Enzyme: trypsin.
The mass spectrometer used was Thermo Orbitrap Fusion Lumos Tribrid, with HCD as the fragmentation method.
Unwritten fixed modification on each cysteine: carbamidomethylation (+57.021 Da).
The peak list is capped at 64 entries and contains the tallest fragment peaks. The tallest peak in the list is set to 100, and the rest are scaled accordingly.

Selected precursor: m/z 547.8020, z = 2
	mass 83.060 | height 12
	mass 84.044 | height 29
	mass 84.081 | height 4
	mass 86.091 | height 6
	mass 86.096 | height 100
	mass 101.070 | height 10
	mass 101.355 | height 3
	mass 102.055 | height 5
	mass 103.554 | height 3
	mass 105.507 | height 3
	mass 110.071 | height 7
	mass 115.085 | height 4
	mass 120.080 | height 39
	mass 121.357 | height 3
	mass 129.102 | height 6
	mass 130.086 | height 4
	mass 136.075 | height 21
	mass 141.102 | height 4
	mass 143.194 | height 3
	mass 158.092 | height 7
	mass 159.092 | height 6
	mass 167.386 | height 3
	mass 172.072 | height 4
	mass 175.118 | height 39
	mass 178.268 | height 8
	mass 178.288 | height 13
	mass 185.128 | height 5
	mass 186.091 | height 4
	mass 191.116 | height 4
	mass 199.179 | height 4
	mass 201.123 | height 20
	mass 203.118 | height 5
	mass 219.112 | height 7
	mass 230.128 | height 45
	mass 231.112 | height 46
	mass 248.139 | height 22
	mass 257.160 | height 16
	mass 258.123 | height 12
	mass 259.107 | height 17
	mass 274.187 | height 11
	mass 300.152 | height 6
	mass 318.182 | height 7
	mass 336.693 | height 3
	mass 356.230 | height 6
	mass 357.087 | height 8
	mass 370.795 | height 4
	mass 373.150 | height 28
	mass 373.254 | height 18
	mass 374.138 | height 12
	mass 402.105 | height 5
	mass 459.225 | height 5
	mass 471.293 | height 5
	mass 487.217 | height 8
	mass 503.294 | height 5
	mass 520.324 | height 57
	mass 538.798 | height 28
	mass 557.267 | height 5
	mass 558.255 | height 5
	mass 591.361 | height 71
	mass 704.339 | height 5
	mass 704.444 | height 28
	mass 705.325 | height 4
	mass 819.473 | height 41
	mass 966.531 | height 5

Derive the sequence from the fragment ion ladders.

In neutral form, the 2+ precursor at m/z 547.8020 has a mass of 1093.589 Da.

We read the y series from the C-terminus, starting from water plus a proton (19.018):
y1 175.118: +156.100 = R
y2 274.187: +99.069 = V
y3 373.254: +99.067 = V
y4 520.324: +147.070 = F
y5 591.361: +71.037 = A
y6 704.444: +113.083 = L/I
y7 819.473: +115.029 = D
y8 966.531: +147.058 = F
Last y ion to MH+: 128.07 = Q

The peptide assignment is QFDLAFVVR, for which the calculated mass is 1093.592 Da. Caveat: nothing in these steps tells L from I.

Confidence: 99%
What each peak is:
- immonium L/I, 86.096
- y5, 591.361
- y4, 520.324
- y7, 819.473
- immonium F, 120.080
- y1, 175.118
- immonium Q-NH3, 84.044
- y6, 704.444
- b3-H2O, 373.150
- prec-H2O^2, 538.798
- a2, 248.139
- y3, 373.254
- b2-NH3, 259.107
- y2-NH3, 257.160
- b3-NH3, 374.138
- b2-H2O, 258.123
- y2, 274.187
- a1, 101.070
- b4-NH3, 487.217
- int. AF, 219.112
- y1-NH3, 158.092
- int. AFV, 318.182
- y3-NH3, 356.230
- b5-H2O, 557.267
- int. LA, 185.128
- y8, 966.531
- y4-NH3, 503.294
- b5-NH3, 558.255
- b6-H2O, 704.339
- b6-NH3, 705.325
- int. AF-CO, 191.116